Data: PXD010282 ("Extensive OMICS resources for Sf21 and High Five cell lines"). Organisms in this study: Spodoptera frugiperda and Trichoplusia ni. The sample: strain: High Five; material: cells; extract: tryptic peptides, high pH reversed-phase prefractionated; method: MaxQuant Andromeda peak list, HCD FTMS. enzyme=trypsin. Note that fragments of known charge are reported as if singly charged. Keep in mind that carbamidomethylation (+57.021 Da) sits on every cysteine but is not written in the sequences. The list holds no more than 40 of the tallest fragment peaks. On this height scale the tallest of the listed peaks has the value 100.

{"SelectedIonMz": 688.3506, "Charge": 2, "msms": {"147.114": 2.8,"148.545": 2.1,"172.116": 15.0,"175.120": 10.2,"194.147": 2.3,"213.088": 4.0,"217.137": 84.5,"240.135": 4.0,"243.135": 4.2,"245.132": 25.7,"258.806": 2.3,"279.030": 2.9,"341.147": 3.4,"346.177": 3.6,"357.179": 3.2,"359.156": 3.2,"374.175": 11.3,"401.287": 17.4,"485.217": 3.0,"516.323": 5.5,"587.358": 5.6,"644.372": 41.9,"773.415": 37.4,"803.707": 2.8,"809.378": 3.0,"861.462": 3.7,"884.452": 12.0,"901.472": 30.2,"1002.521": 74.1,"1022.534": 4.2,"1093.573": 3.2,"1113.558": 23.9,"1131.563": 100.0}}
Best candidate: MIETQEGADILR
Est. probability: 99%
Theoretical neutral mass: 1374.6813 Da | Precursor mass error: +3.9 ppm | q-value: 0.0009 | Organism: Trichoplusia ni | Measured neutral mass: 1374.687 Da | Residues the ladder does not order: M1-I2, G7-D9
Fragment assignments: 175.120 is y1; 401.287 is y3; 644.372 is y6; 773.415 is y7; 901.472 is y8; 1002.521 is y9; 1131.563 is y10; 245.132 is b2; 374.175 is b3; 884.452 is y8-NH3; 1113.558 is y10-H2O; 217.137 is a2; 346.177 is a3; 243.135 is int. IE; 341.147 is int. ETQ-H2O; 357.179 is int. GADI; 359.156 is int. ETQ